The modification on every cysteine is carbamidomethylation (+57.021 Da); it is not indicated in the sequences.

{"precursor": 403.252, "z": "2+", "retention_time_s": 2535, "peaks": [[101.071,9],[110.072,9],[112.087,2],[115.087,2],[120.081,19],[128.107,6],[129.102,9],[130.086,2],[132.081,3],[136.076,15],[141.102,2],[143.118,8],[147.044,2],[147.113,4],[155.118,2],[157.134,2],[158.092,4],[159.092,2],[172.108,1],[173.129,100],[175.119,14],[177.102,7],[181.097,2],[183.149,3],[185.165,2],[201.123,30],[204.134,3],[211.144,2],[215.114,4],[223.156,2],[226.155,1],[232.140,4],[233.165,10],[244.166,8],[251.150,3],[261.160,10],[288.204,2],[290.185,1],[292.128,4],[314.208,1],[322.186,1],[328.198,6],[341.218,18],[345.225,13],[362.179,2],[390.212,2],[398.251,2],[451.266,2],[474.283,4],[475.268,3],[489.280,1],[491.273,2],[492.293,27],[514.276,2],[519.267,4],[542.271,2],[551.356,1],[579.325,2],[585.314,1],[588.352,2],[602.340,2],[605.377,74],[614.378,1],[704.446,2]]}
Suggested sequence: TVLGFLR
ID confidence: fairly confident
Runners-up: TVLFGLR [doubtful]
Modified residues: none; Bonds covered: 5 of 6; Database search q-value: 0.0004; Precursor neutral mass: 804.489 Da; Stretches of unproven order: G4-F5
Fragment ions, taking the likeliest candidate: 173.13 [a2], 605.38 [y5], 201.12 [b2], 492.29 [y4], 120.08 [imm F], 175.12 [y1], 233.17 [internal FL-CO], 261.16 [internal FL], 158.09 [y1-NH3], 474.28 [y4-H2O], 475.27 [y4-NH3], 588.35 [y5-NH3], 112.09 [imm R-NH3], 704.45 [y6], 288.20 [y2], 314.21 [b3]

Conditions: Species in the dataset: Homo sapiens and Mus musculus. The proteins underwent trypsin digestion. Acquired with HCD fragmentation.